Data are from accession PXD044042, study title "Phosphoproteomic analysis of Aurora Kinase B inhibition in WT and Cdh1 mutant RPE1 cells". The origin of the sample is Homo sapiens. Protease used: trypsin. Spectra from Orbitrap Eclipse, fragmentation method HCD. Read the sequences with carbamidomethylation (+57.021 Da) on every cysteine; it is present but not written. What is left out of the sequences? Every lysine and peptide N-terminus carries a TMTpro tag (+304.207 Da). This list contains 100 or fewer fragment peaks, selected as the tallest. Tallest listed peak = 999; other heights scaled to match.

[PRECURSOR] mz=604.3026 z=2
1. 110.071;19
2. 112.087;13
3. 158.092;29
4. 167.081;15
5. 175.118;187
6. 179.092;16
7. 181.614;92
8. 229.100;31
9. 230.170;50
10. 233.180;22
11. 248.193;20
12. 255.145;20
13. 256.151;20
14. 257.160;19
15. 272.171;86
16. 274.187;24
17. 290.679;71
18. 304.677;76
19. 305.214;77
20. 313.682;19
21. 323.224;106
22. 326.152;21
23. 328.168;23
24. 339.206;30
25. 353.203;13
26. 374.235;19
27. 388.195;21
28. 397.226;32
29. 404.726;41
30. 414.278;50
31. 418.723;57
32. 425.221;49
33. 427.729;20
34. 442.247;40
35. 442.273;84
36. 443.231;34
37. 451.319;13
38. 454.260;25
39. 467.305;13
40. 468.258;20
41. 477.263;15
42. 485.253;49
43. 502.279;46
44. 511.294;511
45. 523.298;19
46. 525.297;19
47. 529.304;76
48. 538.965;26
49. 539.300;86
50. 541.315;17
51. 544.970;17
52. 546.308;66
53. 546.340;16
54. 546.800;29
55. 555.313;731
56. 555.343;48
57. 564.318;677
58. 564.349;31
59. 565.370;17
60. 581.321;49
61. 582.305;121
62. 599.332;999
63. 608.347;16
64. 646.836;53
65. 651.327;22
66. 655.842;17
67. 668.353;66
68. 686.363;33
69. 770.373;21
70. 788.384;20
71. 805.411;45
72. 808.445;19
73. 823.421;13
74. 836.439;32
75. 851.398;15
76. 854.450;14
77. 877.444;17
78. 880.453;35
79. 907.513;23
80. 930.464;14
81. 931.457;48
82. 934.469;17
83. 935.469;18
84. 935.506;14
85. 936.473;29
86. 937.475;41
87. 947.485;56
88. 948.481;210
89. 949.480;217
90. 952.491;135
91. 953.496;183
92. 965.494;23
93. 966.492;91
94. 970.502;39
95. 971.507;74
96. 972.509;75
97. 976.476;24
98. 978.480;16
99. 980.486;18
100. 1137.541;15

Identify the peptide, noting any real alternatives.
#1 HS[Phospho]PPMVR, 0.99

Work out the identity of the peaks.
110.071,immonium H
112.087,immonium R-NH3
158.092,y1-NH3
175.118,y1
229.100,int. PM
257.160,y2-NH3
274.187,y2
305.214,cleaved tag
326.152,int. PPM
328.168,int. PMV
353.203,b4-H3PO4(2+)
414.278,a1
418.723,b5-H3PO4(2+)
425.221,int. PPMV
442.273,b1
468.258,b6-H3PO4(2+)
485.253,y4-NH3
502.279,y4
511.294,b2-H3PO4
555.313,parent-H3PO4(2+)
582.305,y5-NH3
599.332,y5
608.347,b3-H3PO4
668.353,y6-H3PO4
836.439,b5-H3PO4
935.506,b6-H3PO4

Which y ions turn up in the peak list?
y1, y2, y4 and y5.

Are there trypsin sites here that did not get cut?
No missed cleavages.